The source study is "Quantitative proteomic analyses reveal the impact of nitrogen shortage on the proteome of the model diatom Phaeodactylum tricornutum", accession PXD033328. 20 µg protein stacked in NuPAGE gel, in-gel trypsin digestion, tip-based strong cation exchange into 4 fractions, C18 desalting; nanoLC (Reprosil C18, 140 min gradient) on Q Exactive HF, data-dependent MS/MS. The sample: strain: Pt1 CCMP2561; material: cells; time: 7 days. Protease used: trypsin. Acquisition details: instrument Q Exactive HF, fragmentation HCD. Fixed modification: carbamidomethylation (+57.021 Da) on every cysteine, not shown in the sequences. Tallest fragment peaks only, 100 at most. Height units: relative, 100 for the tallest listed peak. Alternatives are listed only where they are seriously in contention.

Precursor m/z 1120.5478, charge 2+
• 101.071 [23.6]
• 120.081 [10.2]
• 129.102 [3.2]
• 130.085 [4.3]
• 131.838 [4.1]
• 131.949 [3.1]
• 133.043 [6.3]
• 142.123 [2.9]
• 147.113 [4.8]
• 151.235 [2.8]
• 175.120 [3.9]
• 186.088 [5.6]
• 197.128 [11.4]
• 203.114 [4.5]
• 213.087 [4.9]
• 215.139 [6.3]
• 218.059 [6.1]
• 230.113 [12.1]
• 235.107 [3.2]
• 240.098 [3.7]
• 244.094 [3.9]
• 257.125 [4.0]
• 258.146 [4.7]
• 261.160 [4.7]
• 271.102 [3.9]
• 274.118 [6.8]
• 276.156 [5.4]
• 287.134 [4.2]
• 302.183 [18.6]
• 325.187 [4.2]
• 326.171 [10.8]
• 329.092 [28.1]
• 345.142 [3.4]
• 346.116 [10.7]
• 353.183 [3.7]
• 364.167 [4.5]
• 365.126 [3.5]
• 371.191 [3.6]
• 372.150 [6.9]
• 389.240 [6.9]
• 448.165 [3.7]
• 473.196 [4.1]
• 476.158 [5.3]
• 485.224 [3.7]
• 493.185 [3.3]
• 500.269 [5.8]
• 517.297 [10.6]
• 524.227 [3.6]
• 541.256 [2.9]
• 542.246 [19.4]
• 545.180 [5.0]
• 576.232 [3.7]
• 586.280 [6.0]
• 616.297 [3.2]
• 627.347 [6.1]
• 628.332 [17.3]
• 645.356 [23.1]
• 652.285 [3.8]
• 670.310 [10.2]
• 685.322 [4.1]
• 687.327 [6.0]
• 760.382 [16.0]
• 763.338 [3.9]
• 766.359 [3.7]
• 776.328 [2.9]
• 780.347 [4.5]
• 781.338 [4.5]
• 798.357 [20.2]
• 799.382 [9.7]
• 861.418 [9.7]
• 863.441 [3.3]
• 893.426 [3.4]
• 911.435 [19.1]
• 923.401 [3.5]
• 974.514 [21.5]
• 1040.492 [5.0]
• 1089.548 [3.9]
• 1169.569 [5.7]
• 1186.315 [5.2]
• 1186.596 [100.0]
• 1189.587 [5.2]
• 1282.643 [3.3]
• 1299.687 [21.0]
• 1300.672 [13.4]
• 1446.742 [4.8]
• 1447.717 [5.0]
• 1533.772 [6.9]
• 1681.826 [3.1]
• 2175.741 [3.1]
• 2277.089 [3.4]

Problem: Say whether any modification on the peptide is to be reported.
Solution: Nope.

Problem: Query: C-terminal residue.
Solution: K, lysine.

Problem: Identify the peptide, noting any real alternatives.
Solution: LTQGCFSFLPDLTDQQIEK
Estimated confidence: almost certain
Runners-up: none close

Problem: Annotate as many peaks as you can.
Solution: 101.071: Imm-Q | 120.081: Imm-F | 129.102: y1-H2O+ | 130.085: y1-NH3+ | 133.043: Imm-C(cam) | 147.113: y1+ | 186.088: int. QG | 197.128: b2-H2O+ | 213.087: int. PD | 215.139: b2+ | 218.059: int. GC | 230.113: int. TQ | 235.107: int. FS | 244.094: int. DQ | 257.125: int. QQ | 258.146: y2-H2O+ | 261.160: int. FL | 276.156: y2+ | 287.134: int. TQG | 325.187: b3-H2O+ | 326.171: b3-NH3+ | 345.142: int. TDQ | 346.116: int. QGC | 353.183: int. QIE-H2O | 365.126: int. GCF | 371.191: int. QIE | 372.150: int. DQQ | 389.240: y3+ | 473.196: int. TDQQ | 493.185: int. QGCF | 500.269: y4-NH3+ | 517.297: y4+ | 542.246: int. PDLTD | 627.347: y5-H2O+ | 628.332: y5-NH3+ | 645.356: y5+ | 760.382: y6+ | 923.401: b8-H2O+ | 974.514: y8+ | 1089.548: y9+ | 1169.569: y10-NH3+ | 1186.596: y10+ | 1282.643: y11-NH3+ | 1299.687: y11+ | 1446.742: y12+ | 1533.772: y13+

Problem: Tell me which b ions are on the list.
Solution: b2.

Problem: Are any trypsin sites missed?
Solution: No, none.